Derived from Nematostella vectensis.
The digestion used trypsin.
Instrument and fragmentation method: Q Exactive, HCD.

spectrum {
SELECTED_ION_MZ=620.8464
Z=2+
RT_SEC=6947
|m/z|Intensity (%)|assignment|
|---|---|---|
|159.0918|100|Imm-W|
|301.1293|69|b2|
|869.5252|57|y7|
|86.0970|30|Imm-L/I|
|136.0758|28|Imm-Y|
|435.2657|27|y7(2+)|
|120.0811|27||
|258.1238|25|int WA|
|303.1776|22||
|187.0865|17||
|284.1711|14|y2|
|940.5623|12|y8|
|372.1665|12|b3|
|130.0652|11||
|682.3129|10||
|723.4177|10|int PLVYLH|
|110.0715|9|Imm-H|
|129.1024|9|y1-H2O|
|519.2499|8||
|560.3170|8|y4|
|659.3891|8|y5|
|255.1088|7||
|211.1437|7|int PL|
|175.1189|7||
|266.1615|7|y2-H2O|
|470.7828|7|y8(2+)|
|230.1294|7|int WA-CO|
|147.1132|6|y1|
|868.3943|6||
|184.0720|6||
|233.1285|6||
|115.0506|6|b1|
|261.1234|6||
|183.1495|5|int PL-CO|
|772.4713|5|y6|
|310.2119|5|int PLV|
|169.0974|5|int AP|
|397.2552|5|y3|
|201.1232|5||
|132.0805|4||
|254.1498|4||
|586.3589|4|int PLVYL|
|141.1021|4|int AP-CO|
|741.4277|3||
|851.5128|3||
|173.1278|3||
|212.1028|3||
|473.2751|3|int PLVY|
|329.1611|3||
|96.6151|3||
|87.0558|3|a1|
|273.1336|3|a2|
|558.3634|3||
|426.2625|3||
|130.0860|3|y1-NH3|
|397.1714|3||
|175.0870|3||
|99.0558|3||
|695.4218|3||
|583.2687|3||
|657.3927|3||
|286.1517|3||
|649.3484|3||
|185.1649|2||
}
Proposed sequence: [+43.0058]-AWAPLVYLHK (0.85)
Elemental formula: C61H89N15O13 | Calculated mass: 1239.6764 Da | Intensity explained: 72% | Bonds covered: 9 of 9 | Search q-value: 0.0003 | Protein's organism: Nematostella vectensis